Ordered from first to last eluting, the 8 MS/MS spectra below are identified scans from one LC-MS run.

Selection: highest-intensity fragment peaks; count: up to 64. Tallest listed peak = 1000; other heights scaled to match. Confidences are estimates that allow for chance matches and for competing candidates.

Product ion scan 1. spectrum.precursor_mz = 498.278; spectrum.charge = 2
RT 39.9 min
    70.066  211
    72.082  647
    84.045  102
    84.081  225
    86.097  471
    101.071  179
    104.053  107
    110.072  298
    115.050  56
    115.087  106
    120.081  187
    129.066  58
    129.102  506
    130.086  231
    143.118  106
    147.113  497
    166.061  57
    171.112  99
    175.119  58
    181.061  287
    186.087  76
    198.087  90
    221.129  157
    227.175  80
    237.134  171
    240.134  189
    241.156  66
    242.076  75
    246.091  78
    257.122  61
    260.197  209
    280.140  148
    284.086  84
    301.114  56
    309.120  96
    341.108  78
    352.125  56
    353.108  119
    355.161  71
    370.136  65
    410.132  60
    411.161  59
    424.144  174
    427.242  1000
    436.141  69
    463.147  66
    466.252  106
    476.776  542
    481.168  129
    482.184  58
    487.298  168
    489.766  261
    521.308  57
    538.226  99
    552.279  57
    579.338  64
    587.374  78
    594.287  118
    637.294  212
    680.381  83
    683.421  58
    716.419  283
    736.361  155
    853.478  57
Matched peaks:
147.113 → y1 +K
260.197 → y2 +L
587.374 → y5 +EVV
716.419 → y6 +E
853.478 → y7 +H
427.242 → y7^2+
280.140 → b2 +(carb)-VH
538.226 → b4 +EE
637.294 → b5 +V
736.361 → b6 +V
129.102 → y1-18
130.086 → y1-17
115.087 → a1
489.766 → p-17^2+
72.082 → immonium V
84.045 → immonium E-18
84.081 → immonium K-17
86.097 → immonium L/I
110.072 → immonium H
Assignment: (carb)-VHEEVVLK (firm, 99%)
Residues the ladder does not order: none

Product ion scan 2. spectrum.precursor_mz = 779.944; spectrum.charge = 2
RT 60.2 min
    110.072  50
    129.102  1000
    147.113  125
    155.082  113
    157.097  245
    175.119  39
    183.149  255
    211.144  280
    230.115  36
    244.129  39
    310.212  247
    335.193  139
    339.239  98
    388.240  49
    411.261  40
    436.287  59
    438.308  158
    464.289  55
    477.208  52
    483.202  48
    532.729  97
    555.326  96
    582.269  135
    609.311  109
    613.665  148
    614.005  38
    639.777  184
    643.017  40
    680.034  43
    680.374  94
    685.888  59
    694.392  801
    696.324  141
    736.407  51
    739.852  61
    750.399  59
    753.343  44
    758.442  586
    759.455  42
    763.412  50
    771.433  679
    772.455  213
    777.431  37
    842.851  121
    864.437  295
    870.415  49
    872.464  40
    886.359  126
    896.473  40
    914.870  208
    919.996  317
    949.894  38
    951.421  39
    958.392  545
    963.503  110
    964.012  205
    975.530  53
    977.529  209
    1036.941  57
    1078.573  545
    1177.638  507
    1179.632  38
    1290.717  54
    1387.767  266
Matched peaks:
147.113 → y1 +K
335.193 → y3 +ST
750.399 → y7
864.437 → y8 +N
977.529 → y9 +I
1078.573 → y10 +T
1177.638 → y11 +V
1290.717 → y12 +I
1387.767 → y13 +P
694.392 → y13^2+
129.102 → y1-18
685.888 → y13-17^2+
464.289 → b4-17
771.433 → p-17^2+
310.212 → int PIV
411.261 → int PIVT
Assignment: (carb)-KPIVTINTNSISTK (firm, 98%)
Residues the ladder does not order: T8-I11, S12-T13

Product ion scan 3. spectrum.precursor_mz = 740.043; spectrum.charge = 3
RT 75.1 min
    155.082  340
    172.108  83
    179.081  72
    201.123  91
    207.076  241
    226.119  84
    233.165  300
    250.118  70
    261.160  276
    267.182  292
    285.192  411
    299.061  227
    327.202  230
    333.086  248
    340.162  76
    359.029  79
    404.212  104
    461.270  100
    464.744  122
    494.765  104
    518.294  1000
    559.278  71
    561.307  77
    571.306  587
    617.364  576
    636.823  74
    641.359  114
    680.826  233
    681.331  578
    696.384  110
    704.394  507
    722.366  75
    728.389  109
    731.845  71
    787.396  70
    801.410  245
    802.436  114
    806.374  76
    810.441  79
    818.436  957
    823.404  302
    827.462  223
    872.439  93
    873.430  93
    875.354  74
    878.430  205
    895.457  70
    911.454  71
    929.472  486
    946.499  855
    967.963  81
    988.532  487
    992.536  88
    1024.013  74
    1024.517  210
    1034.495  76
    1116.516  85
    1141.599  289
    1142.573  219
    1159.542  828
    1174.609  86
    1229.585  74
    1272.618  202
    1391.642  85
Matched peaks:
461.270 → y4
518.294 → y5 +G
617.364 → y6 +V
704.394 → y7 +S
818.436 → y8 +N
946.499 → y9 +Q
1174.609 → y11 +DI
1391.642 → y13 +GC(cam)
1024.013 → y20^2+
172.108 → b1 +(carb)-K
285.192 → b2 +L
641.359 → b6
728.389 → b7 +S
827.462 → b8 +V
1159.542 → b11 +GC(cam)D
1272.618 → b12 +I
636.823 → b12^2+
801.410 → y8-17
929.472 → y9-17
464.744 → y9-18^2+
267.182 → b2-18
810.441 → b8-17
333.086 → int GC(cam)D
Assignment: (carb)-KLPTSASVGC(cam)DIQNSVGSNIK (firm, 99%)
Residues the ladder does not order: P3-A6, G9-C10, S18-K21

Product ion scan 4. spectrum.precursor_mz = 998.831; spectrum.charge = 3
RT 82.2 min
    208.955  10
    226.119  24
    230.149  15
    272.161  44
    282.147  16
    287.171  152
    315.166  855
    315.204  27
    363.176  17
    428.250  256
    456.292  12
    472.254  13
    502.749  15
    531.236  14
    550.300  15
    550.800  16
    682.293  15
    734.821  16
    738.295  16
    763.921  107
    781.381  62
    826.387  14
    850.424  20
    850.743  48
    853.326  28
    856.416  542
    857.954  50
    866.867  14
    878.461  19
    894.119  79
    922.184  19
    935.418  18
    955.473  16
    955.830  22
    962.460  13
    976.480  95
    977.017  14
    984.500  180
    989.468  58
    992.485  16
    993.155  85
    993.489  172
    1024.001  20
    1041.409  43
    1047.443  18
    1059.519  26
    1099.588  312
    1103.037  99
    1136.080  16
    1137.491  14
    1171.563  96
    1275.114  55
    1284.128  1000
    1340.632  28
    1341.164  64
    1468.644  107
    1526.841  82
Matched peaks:
1099.588 → y9
550.300 → y9^2+
1526.841 → y13
763.921 → y13^2+
857.954 → y15^2+ +ST
1024.001 → y18^2+ +GC(cam)D
1059.519 → y19^2+ +A
1103.037 → y20^2+ +S
1171.563 → y21^2+ +H
1284.128 → y23^2+ +PQ
315.166 → b3 +(carb)-SAL
428.250 → b4 +I
1468.644 → b14
734.821 → b14^2+
1275.114 → y23-18^2+
287.171 → a3
993.155 → p-17^3+
226.119 → int PQ
230.149 → int TK
363.176 → int PQH
550.800 → y9^2+ isotope
993.489 → p-17^3+ isotope
Assignment: (carb)-SALIPQHSAGC(cam)DSTPTTKPQWSLELAR (good, 90%)
Residues the ladder does not order: S1-L3, P5-Q6, G10-D12, S13-T14, P15-K18, P19-R27

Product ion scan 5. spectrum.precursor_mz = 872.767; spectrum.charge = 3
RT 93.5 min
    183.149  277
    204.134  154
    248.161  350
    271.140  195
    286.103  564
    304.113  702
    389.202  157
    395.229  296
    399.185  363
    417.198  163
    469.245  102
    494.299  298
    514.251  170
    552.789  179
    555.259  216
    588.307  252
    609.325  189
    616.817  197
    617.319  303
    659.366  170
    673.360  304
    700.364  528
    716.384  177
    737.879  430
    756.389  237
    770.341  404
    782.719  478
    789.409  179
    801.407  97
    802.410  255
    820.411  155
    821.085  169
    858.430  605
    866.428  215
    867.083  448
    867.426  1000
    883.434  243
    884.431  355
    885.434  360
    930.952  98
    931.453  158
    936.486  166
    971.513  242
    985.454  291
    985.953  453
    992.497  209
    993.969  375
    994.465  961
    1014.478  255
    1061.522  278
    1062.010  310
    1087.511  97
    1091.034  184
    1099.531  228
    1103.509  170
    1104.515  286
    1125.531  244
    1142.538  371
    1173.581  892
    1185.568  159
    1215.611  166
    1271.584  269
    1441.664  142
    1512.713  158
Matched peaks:
248.161 → y2 +TK
395.229 → y3 +F
494.299 → y4 +V
609.325 → y5 +D
756.389 → y6 +F
885.434 → y7 +E
1014.478 → y8 +E
1142.538 → y9 +Q
1271.584 → y10 +E
1512.713 → y13 +AGL
992.497 → y17^2+
1173.581 → y20^2+ +PQH
782.719 → y20^3+
271.140 → b2 +(carb)-NL
789.409 → b6
936.486 → b7 +F
552.789 → b9^2+ +PA
588.307 → b10^2+ +A
616.817 → b11^2+ +G
673.360 → b12^2+ +L
737.879 → b13^2+ +E
866.428 → b15^2+ +QE
930.952 → b16^2+ +E
1062.010 → b18^2+ +FD
867.426 → y7-18
1215.611 → b11-17
867.083 → p-17^3+
931.453 → b16^2+ isotope
Assignment: (carb)-NLPQHRFPAAGLEQEEFDVFTK (firm, 99%)
Residues the ladder does not order: N1-L2, P3-H5, P8-A9, T21-K22

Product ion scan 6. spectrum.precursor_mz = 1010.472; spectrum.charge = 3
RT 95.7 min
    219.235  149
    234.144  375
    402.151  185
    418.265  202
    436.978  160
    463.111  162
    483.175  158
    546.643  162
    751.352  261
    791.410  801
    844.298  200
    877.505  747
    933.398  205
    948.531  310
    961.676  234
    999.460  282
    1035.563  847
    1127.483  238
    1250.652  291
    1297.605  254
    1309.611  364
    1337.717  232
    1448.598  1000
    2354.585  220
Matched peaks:
234.144 → y2 +SK
418.265 → y4 +AL
877.505 → y9
948.531 → y10 +A
1035.563 → y11 +S
1250.652 → y13 +SQ
791.410 → y16^2+ +PFS
1127.483 → b9
1448.598 → b12 +FSS
Assignment: TEETM(ox)RFESFSSPFSSQSASSTLAALSK (good, 90%)
Residues the ladder does not order: T1-S9, F10-S12, P13-S15, S16-Q17, S20-A24, A25-L26, S27-K28

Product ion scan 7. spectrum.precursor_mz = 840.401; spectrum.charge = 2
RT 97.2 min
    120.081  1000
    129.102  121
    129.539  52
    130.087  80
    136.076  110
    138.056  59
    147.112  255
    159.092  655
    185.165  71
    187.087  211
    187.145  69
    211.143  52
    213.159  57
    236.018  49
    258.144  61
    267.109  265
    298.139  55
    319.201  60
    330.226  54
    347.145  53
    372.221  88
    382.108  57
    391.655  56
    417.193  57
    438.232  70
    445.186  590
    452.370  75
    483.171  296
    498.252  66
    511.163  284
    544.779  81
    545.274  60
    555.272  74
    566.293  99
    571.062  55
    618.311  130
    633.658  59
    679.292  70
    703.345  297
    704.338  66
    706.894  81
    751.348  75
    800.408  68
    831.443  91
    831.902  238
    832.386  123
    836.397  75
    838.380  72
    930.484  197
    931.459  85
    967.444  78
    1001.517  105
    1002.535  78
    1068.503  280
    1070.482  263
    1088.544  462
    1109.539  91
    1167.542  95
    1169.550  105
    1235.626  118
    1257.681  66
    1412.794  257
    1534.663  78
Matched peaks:
147.112 → y1 +K
438.232 → y3 +YQ
566.293 → y4 +Q
703.345 → y5 +H
930.484 → y7 +NL
1001.517 → y8 +A
1088.544 → y9 +S
544.779 → y9^2+
1235.626 → y10 +F
618.311 → y10^2+
445.186 → b3 +(pyro)-QFW
679.292 → b5 +FS
129.102 → y1-18
130.087 → y1-17
258.144 → y2-17
417.193 → a3
831.902 → p-17^2+
120.081 → immonium F
136.076 → immonium Y
159.092 → immonium W
Assignment: (pyro)-QFWFSANLHQYQK (firm, 99%)
Residues the ladder does not order: Q1-W3, N7-L8, Y11-Q12

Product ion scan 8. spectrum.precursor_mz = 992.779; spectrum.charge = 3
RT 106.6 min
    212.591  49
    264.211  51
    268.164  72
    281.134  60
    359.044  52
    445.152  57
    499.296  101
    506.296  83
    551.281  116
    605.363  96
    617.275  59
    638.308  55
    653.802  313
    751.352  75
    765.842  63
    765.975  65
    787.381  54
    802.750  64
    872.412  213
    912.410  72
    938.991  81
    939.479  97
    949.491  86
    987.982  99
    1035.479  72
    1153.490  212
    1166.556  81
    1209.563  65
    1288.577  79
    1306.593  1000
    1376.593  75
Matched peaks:
551.281 → y5
638.308 → y6 +S
872.412 → y8 +SF
1035.479 → y9 +Y
1209.563 → y11 +SS
1306.593 → y12 +P
653.802 → y12^2+
617.275 → b6
1153.490 → b10
1288.577 → y12-18
1376.593 → b13-18
268.164 → int PAV
Assignment: SMPAVMMQNYPGSYLPSSYSFSPYGSK (good, 90%)
Residues the ladder does not order: S1-M6, M7-Y10, P11-L15, S20-F21, P23-K27

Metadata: Species: Homo sapiens. The sample: strain: U2OS; treatment: untreated; time: 0 h; extract: His10-SUMO-2 conjugate purification (denaturing). Peptides were generated by digestion with trypsin. Fragmentation by HCD.